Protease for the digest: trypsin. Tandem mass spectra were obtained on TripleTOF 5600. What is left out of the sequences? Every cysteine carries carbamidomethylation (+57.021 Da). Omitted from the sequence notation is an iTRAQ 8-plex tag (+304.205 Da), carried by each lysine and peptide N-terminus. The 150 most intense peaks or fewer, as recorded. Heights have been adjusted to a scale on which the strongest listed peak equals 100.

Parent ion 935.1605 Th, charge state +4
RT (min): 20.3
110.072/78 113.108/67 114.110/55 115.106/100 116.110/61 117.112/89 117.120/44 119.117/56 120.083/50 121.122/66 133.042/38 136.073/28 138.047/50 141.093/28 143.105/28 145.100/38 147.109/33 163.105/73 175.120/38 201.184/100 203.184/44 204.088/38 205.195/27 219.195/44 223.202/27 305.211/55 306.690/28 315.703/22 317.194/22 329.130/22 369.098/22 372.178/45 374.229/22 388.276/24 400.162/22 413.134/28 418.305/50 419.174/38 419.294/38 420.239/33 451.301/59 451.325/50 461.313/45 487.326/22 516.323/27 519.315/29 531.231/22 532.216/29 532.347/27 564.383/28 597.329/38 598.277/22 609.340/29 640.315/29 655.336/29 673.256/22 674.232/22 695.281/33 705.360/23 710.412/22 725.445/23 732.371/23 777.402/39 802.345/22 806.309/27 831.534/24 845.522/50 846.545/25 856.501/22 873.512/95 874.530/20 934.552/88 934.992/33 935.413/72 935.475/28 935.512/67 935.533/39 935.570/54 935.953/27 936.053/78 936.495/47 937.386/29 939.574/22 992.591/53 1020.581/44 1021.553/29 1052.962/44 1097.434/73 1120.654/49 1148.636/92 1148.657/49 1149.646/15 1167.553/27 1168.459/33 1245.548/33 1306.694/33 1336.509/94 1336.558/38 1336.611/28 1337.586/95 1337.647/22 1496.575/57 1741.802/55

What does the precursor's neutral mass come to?
Neutral mass: 3736.613 Da; formula: (m/z − 1.00728) × 4.

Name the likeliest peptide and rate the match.
RAPPFFQCTCGDTFDHCPAACNQCVCTR (secure)

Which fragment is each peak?
110.072 is imm(H), 113.108 is reporter ion, 114.110 is reporter ion, 115.106 is reporter ion, 116.110 is reporter ion, 117.112 is reporter ion, 117.120 is reporter ion, 119.117 is reporter ion, 121.122 is reporter ion, 133.042 is imm(C(cam)), 175.120 is y1, 305.211 is tag ion, 306.690 is b3-NH3 2+, 400.162 is internal-FDH, 419.174 is y3-NH3, 461.313 is b1, 532.347 is b2, 695.281 is y5, 705.360 is b9 2+, 806.309 is y6-NH3, 845.522 is a5, 856.501 is b5-NH3, 873.512 is b5, 937.386 is y7, 992.591 is a6, 1020.581 is b6, 1052.962 is b15 2+, 1097.434 is y8, 1120.654 is a7, 1148.657 is b7, 1168.459 is y9, 1336.558 is y11, 1496.575 is y12, 1741.802 is b12

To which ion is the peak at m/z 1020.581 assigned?
It is b6 at m/z 1020.581: the first 6 residues (RAPPFF), charge 1+.

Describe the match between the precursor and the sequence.
With a calculated m/z of 935.1530, the error comes to +8.1 ppm.

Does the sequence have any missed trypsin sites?
1 found, after R1.

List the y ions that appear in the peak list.
y1, y5, y7, y8, y9, y11 and y12.